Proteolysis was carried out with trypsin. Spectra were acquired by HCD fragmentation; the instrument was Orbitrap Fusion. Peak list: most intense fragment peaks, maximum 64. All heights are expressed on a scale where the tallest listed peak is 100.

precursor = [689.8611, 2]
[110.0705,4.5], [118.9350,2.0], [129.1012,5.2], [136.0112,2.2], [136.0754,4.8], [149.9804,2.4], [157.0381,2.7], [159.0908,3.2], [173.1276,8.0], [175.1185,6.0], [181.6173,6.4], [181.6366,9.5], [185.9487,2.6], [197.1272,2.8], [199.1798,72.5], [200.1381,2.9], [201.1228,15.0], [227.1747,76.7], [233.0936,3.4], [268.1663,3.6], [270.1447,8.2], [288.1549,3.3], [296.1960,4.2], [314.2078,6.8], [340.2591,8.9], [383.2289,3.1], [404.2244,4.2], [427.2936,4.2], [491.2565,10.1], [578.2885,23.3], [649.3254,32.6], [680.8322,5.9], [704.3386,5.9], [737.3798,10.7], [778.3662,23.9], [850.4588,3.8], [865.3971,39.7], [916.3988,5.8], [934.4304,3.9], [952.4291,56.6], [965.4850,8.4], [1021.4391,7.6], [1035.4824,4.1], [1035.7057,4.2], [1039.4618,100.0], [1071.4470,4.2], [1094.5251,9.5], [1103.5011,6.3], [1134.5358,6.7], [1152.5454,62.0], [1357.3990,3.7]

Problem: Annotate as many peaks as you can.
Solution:
173.1276	int. LS-CO
175.1185	y1
199.1798	a2
201.1228	int. LS
227.1747	b2
270.1447	int. LSS-H2O
288.1549	int. LSS
296.1960	int. LLS-H2O
314.2078	int. LLS
340.2591	b3
404.2244	y4
427.2936	b4
491.2565	y5
578.2885	y6
649.3254	y7
778.3662	y8
865.3971	y9
952.4291	y10
1039.4618	y11
1134.5358	y12-H2O
1152.5454	y12

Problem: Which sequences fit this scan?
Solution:
* LLLSSSEASSAGTR	99%

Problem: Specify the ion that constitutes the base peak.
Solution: For m/z 1039.4618, the assignment is y11: the last 11 residues (SSSEASSAGTR), charge 1+.